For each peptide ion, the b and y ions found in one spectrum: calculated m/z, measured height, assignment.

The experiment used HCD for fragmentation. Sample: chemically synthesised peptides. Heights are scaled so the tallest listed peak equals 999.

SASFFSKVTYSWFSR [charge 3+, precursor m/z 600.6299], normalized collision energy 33
159.0764 = 678 = b(2)
175.1190 = 785 = y(1)
246.1084 = 196 = b(3)
262.1510 = 106 = y(2)
409.2194 = 506 = y(3)
587.3062 = 174 = y(9)²⁺
595.2987 = 640 = y(4)
630.8222 = 250 = y(10)²⁺
682.3307 = 685 = y(5)
704.3564 = 253 = y(11)²⁺
777.8906 = 179 = y(12)²⁺
821.4066 = 344 = y(13)²⁺
845.3940 = 454 = y(6)
946.4418 = 999 = y(7)
955.4883 = 96 = b(9)
1045.5101 = 635 = y(8)
1173.6051 = 132 = y(9)
1260.6372 = 188 = y(10)

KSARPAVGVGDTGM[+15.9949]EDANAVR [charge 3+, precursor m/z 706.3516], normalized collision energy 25
175.1190 = 330 = y(1)
274.1874 = 155 = y(2)
345.2245 = 183 = y(3)
355.7190 = 103 = b(7)²⁺
384.2298 = 111 = b(8)²⁺
433.7640 = 647 = b(9)²⁺
443.2725 = 187 = b(4)
459.2674 = 194 = y(4)
461.2084 = 272 = y(8)²⁺
462.2747 = 211 = b(10)²⁺
489.7191 = 273 = y(9)²⁺
519.7881 = 999 = b(11)²⁺
530.3045 = 408 = y(5)
540.2429 = 504 = y(10)²⁺
570.3120 = 954 = b(12)²⁺
597.7564 = 92 = y(11)²⁺
598.8228 = 429 = b(13)²⁺
611.3624 = 80 = b(6)
626.2672 = 259 = y(12)²⁺
645.3315 = 663 = y(6)
672.3405 = 666 = b(14)²⁺
675.8013 = 98 = y(13)²⁺
704.3121 = 229 = y(14)²⁺
710.4308 = 276 = b(7)
736.8618 = 437 = b(15)²⁺
767.4523 = 275 = b(8)
774.3741 = 904 = y(7)
794.3752 = 358 = b(16)²⁺
829.8938 = 125 = b(17)²⁺
837.8912 = 123 = y(17)²⁺
866.5207 = 502 = b(9)
886.9152 = 76 = b(18)²⁺
921.4095 = 331 = y(8)
922.4338 = 302 = b(19)²⁺
923.5421 = 145 = b(10)
951.4603 = 163 = y(19)²⁺
971.9680 = 155 = b(20)²⁺
978.4309 = 653 = y(9)
994.9764 = 656 = y(20)²⁺
1038.5691 = 437 = b(11)
1079.4786 = 398 = y(10)
1139.6167 = 114 = b(12)
1194.5055 = 110 = y(11)
1196.6382 = 64 = b(13)
1251.5270 = 327 = y(12)

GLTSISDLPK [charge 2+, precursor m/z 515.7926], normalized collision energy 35
147.1128 = 499 = y(1)
171.1128 = 769 = b(2)
244.1656 = 999 = y(2)
272.1605 = 152 = b(3)
357.2496 = 232 = y(3)
472.2766 = 118 = y(4)
559.3086 = 579 = y(5)
672.3926 = 475 = y(6)
759.4247 = 491 = y(7)
787.4196 = 65 = b(8)
860.4724 = 469 = y(8)

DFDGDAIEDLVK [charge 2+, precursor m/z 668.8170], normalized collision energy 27
147.1128 = 139 = y(1)
246.1812 = 61 = y(2)
263.1026 = 448 = b(2)
359.2653 = 67 = y(3)
378.1296 = 190 = b(3)
435.1510 = 65 = b(4)
474.2922 = 100 = y(4)
550.1780 = 64 = b(5)
603.3348 = 317 = y(5)
621.2151 = 85 = b(6)
716.4189 = 300 = y(6)
734.2991 = 19 = b(7)
787.4560 = 430 = y(7)
863.3417 = 23 = b(8)
902.4829 = 149 = y(8)
959.5044 = 520 = y(9)
1074.5314 = 999 = y(10)

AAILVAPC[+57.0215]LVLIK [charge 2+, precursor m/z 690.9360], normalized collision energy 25
143.0815 = 33 = b(2)
147.1128 = 120 = y(1)
256.1656 = 762 = b(3)
260.1969 = 23 = y(2)
369.2496 = 523 = b(4)
373.2809 = 74 = y(3)
421.7621 = 76 = y(7)²⁺
457.2806 = 44 = y(8)²⁺
468.3181 = 347 = b(5)
472.3493 = 35 = y(4)
539.3552 = 200 = b(6)
563.3569 = 42 = y(10)²⁺
619.8989 = 43 = y(11)²⁺
842.5168 = 907 = y(7)
913.5540 = 999 = y(8)
1012.6224 = 750 = y(9)
1125.7064 = 273 = y(10)

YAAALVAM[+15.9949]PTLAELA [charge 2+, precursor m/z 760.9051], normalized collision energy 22
203.1390 = 686 = y(2)
306.1448 = 120 = b(3)
332.1816 = 104 = y(3)
377.1819 = 124 = b(4)
490.2660 = 365 = b(5)
589.3344 = 543 = b(6)
714.4033 = 505 = y(7)
807.4069 = 670 = b(8)
861.4387 = 125 = y(8)
932.4758 = 164 = y(9)
1005.5074 = 126 = b(10)
1031.5442 = 144 = y(10)
1118.5914 = 232 = b(11)
1189.6285 = 174 = b(12)
1318.6711 = 999 = b(13)

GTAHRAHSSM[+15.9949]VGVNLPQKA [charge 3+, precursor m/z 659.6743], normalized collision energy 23
218.1499 = 214 = y(2)
366.1884 = 248 = b(7)²⁺
409.7044 = 113 = b(8)²⁺
443.2613 = 346 = y(4)
453.2205 = 67 = b(9)²⁺
526.7382 = 237 = b(10)²⁺
576.2723 = 385 = b(11)²⁺
604.7831 = 83 = b(12)²⁺
692.3561 = 145 = y(13)²⁺
711.3387 = 257 = b(14)²⁺
731.3696 = 129 = b(7)
767.8808 = 999 = b(15)²⁺
826.4781 = 230 = y(8)
880.4365 = 674 = b(17)²⁺
925.5466 = 92 = y(9)

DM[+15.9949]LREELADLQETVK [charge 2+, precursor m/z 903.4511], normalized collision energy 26
147.1128 = 385 = y(1)
246.1812 = 269 = y(2)
263.0696 = 57 = b(2)
347.2289 = 440 = y(3)
476.2715 = 176 = y(4)
545.2477 = 199 = b(9)²⁺
601.7897 = 169 = b(10)²⁺
604.3301 = 158 = y(5)
665.8190 = 192 = b(11)²⁺
717.4141 = 777 = y(6)
730.3403 = 252 = b(12)²⁺
780.8641 = 255 = b(13)²⁺
790.3400 = 225 = b(6)
832.4411 = 149 = y(7)
845.9376 = 999 = y(14)²⁺
974.4612 = 270 = b(8)
1016.5623 = 127 = y(9)
1089.4882 = 709 = b(9)
1145.6049 = 51 = y(10)
1202.5721 = 382 = b(10)
1330.6307 = 180 = b(11)
1459.6733 = 180 = b(12)
1560.7211 = 55 = b(13)
1659.7894 = 46 = b(14)

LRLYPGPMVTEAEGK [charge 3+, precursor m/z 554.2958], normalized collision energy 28
147.1128 = 39 = y(1)
204.1343 = 90 = y(2)
270.1924 = 10 = b(2)
273.6736 = 7 = b(4)²⁺
317.6558 = 38 = y(6)²⁺
322.2000 = 16 = b(5)²⁺
333.1768 = 38 = y(3)
350.7107 = 82 = b(6)²⁺
367.1900 = 31 = y(7)²⁺
383.2765 = 7 = b(3)
399.2371 = 246 = b(7)²⁺
404.2140 = 104 = y(4)
464.7573 = 58 = b(8)²⁺
481.2366 = 314 = y(9)²⁺
514.2915 = 38 = b(9)²⁺
533.2566 = 146 = y(5)
546.3398 = 235 = b(4)
558.2737 = 78 = y(11)²⁺
564.8154 = 33 = b(10)²⁺
634.3043 = 583 = y(6)
639.8054 = 8 = y(12)²⁺
643.3926 = 7 = b(5)
664.8552 = 8 = b(12)²⁺
700.4141 = 999 = b(6)
729.3765 = 6 = b(13)²⁺
733.3727 = 441 = y(7)
757.8872 = 6 = b(14)²⁺
864.4131 = 198 = y(8)
928.5073 = 306 = b(8)
961.4659 = 68 = y(9)
1018.4874 = 54 = y(10)
1027.5757 = 38 = b(9)